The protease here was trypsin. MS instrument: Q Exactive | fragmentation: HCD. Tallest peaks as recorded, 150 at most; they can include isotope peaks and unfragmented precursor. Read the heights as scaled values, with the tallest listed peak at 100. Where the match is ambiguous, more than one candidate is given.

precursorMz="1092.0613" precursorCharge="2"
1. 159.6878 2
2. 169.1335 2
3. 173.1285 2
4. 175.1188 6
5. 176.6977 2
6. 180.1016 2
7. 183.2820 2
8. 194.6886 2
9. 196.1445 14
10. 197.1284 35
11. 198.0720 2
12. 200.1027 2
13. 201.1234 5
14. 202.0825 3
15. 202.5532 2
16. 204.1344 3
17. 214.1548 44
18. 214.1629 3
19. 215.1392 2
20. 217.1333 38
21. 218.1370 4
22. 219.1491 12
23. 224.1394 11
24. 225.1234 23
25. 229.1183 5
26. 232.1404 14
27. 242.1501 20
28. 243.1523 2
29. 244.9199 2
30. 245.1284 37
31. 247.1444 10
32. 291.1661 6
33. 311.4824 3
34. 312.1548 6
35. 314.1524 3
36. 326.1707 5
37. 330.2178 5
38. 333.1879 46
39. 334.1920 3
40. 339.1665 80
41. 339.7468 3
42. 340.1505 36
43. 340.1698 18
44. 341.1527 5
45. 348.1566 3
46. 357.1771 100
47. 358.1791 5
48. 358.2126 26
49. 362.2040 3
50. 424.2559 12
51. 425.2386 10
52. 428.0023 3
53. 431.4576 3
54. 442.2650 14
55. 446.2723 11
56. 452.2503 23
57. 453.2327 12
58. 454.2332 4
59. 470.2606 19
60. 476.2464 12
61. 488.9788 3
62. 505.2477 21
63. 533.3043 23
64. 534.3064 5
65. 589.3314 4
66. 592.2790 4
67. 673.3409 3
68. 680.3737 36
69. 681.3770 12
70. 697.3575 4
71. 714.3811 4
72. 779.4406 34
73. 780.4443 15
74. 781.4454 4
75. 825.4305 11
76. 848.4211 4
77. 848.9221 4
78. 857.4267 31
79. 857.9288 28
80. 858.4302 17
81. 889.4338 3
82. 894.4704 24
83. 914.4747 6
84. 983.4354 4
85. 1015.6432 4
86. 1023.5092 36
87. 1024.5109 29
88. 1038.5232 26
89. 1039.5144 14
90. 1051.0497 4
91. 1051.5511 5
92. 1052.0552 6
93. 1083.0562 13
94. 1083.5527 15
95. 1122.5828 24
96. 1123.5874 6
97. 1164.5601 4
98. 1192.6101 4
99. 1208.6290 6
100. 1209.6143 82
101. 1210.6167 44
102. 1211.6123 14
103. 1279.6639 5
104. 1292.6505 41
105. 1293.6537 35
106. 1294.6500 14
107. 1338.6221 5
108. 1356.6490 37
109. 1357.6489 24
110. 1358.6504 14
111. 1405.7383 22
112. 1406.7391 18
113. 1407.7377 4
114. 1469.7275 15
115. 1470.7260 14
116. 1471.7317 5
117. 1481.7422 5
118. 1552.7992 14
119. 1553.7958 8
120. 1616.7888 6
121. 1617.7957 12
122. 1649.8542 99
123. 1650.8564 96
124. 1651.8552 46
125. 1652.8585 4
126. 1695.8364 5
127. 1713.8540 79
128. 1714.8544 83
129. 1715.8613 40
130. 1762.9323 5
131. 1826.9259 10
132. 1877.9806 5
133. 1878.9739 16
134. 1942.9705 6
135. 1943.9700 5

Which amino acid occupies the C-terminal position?
That is arginine (R).

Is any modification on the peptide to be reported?
Yes. The peptide carries the following: oxidation on M8.

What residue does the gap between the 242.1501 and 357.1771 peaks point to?
A difference of 115.0270 is observed; it matches aspartate (D), residue mass 115.0269.

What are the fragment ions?
175.1188 [y1 +R]; 232.1404 [y2 +G]; 333.1879 [y3 +T]; 446.2723 [y4 +I]; 533.3043 [y5 +S]; 680.3737 [y6 +F]; 779.4406 [y7 +V]; 894.4704 [y8 +D]; 1023.5092 [y9 +E]; 1122.5828 [y10 +V]; 1209.6143 [y11 +S]; 1356.6490 [y12 +M(ox)]; 1469.7275 [y13 +L]; 1616.7888 [y14 +F]; 1713.8540 [y15 +P]; 857.4267 [y15 2+]; 1826.9259 [y16 +L]; 242.1501 [b2 +QI]; 357.1771 [b3 +D]; 470.2606 [b4 +L]; 714.3811 [b6 +PF]; 1292.6505 [y12-CH4SO]; 1405.7383 [y13-CH4SO]; 1552.7992 [y14-CH4SO]; 1649.8542 [y15-CH4SO]; 1695.8364 [y15-H2O]; 825.4305 [y15-CH4SO 2+]; 848.4211 [y15-H2O 2+]; 1762.9323 [y16-CH4SO]; 224.1394 [b2-H2O]; 225.1234 [b2-NH3]; 339.1665 [b3-H2O]; 340.1505 [b3-NH3]; 452.2503 [b4-H2O]; 453.2327 [b4-NH3]; 697.3575 [b6-NH3]; 214.1548 [a2]; 442.2650 [a4]; 1083.0562 [prec-H2O 2+]; 173.1285 [int SI-CO]; 197.1284 [int IT-H2O]; 201.1234 [int SI]; 215.1392 [int IT]; 217.1333 [int PF-CO]; 219.1491 [int VF-CO]; 229.1183 [int ID]; 245.1284 [int PF]; 247.1444 [int VF]; 326.1707 [int DLP]; 348.1566 [int LM(ox)S]; 358.2126 [int LPF]; 505.2477 [int PFLM(ox)]; 592.2790 [int PFLM(ox)S]; 218.1370 [int PF-CO isotope]; 243.1523 [b2 isotope]; 334.1920 [y3 isotope]; 340.1698 [b3-H2O isotope]; 341.1527 [b3-NH3 isotope]; 358.1791 [b3 isotope]; 454.2332 [b4-NH3 isotope]; 534.3064 [y5 isotope]; 681.3770 [y6 isotope]; 780.4443 [y7 isotope]; 781.4454 [y7 2nd isotope]; 848.9221 [y15-H2O 2+ isotope]; 857.9288 [y15 2+ isotope]; 858.4302 [y15 2+ 2nd isotope]; 1024.5109 [y9 isotope]; 1083.5527 [prec-H2O 2+ isotope]; 1123.5874 [y10 isotope]; 1210.6167 [y11 isotope]; 1211.6123 [y11 2nd isotope]; 1293.6537 [y12-CH4SO isotope]; 1294.6500 [y12-CH4SO 2nd isotope]; 1357.6489 [y12 isotope]; 1358.6504 [y12 2nd isotope]; 1406.7391 [y13-CH4SO isotope]; 1407.7377 [y13-CH4SO 2nd isotope]; 1470.7260 [y13 isotope]; 1471.7317 [y13 2nd isotope]; 1553.7958 [y14-CH4SO isotope]; 1650.8564 [y15-CH4SO isotope]; 1651.8552 [y15-CH4SO 2nd isotope]; 1652.8585 [y15-CH4SO 3rd isotope]; 1714.8544 [y15 isotope]; 1715.8613 [y15 2nd isotope]

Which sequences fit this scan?
QIDLPFLM(ox)SVEDVFSITGR (confidence 99%)

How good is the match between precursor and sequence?
Calculated m/z 1092.0563 implies an error of +4.6 ppm.

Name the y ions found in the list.
y1, y2, y3, y4, y5, y6, y7, y8, y9, y10, y11, y12, y13, y14, y15 and y16.

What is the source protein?
Elongation factor Tu (tuf, L7VVM9, Thermoclostridium stercorarium), residues 213 to 231.

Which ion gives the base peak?
The signal at m/z 357.1771 is annotated b3: the first 3 residues (QID), charge 1+.